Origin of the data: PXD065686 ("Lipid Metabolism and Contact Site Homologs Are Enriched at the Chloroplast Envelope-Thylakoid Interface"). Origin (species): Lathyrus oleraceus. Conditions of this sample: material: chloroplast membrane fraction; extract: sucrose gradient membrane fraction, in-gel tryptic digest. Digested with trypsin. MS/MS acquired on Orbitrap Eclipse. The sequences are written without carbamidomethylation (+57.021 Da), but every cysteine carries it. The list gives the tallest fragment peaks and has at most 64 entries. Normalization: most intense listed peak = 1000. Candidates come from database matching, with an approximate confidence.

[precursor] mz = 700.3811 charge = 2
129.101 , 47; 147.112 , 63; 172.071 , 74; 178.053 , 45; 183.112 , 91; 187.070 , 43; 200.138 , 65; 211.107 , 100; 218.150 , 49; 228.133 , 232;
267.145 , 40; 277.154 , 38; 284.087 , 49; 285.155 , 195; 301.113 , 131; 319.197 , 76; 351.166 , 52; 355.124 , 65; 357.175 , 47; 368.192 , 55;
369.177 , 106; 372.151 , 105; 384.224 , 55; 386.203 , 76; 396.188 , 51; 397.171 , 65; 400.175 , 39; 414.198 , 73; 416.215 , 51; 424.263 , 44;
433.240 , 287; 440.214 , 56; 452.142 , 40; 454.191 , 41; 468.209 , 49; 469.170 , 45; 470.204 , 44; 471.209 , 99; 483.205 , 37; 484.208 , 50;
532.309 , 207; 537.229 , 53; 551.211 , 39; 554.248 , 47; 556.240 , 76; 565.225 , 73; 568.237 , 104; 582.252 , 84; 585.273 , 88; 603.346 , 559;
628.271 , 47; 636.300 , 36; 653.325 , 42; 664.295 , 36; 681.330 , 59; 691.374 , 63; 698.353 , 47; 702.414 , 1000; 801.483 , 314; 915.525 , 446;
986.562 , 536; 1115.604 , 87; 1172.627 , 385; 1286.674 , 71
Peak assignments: y1-H2O (129.101), y1 (147.112), NG internal (172.071), GE internal (187.070), a2 (200.138), b2-NH3 (211.107), y2 (218.150), b2 (228.133), b3-H2O (267.145), b3 (285.155), NGE internal (301.113), y3 (319.197), NGEA internal (372.151), ANVV internal (384.224), a4 (386.203), b4-H2O (396.188), b4-NH3 (397.171), b4 (414.198), y4-NH3 (416.215), y4 (433.240), b5-NH3 (468.209), y5 (532.309), b6-NH3 (582.252), y6 (603.346), p-H2O 2+ (691.374), b7 (698.353), y7 (702.414), y8 (801.483), y9 (915.525), y10 (986.562), y11 (1115.604), y12 (1172.627), y13 (1286.674)
Best hit: INGEANVVAVNTAK
Confidence: 0.99
Mods: none; Formula: C59H102N18O21; Bonds covered: 13 of 13; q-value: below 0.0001; Protein: NAD(P)-binding domain-containing protein (KIW84_024032, A0A9D4YFR8); Precursor neutral mass: 1398.748 Da